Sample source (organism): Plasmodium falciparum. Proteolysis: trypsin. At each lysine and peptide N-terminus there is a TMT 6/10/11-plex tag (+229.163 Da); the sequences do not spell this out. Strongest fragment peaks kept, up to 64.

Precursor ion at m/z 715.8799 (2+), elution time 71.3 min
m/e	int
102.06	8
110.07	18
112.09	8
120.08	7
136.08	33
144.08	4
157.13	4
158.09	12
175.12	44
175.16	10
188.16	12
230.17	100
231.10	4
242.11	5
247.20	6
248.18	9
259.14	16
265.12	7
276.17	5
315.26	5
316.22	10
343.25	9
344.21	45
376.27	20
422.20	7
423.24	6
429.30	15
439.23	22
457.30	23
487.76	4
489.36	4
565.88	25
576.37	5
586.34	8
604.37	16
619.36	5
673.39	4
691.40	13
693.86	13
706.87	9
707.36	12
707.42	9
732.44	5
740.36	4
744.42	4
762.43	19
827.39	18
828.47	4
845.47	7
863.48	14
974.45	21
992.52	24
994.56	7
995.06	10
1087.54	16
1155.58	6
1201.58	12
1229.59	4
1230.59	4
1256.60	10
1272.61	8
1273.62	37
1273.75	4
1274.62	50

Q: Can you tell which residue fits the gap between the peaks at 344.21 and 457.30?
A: The residue mass of leucine or isoleucine (L/I) is 113.08, which matches the gap of 113.09.

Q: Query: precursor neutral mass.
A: The value is 1429.745 Da, the product of (m/z − 1.00728) and 2.

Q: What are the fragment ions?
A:
230.17: tag ion
344.21: b1
175.12: y1
136.08: immonium Y
992.52: b7
457.30: b2
439.23: y3
974.45: y8
762.43: b5
827.39: y7
604.37: b3
259.14: y2-NH3
1087.54: y9
429.30: a2
863.48: b6
691.40: b4
158.09: y1-NH3
707.36: parent-NH3^2
316.22: a1
706.87: parent-H2O^2
102.06: immonium E
112.09: immonium R-NH3
845.47: b6-H2O
422.20: y3-NH3
265.12: int(YT)
120.08: immonium F
1155.58: b8
576.37: a3
276.17: y2
673.39: b4-H2O
740.36: y6
744.42: b5-H2O
231.10: int(TE)

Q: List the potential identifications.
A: NLFSATEYTR [high]

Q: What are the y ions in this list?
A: y1, y2, y3, y6, y7, y8 and y9.

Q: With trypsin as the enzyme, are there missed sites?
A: No missed sites.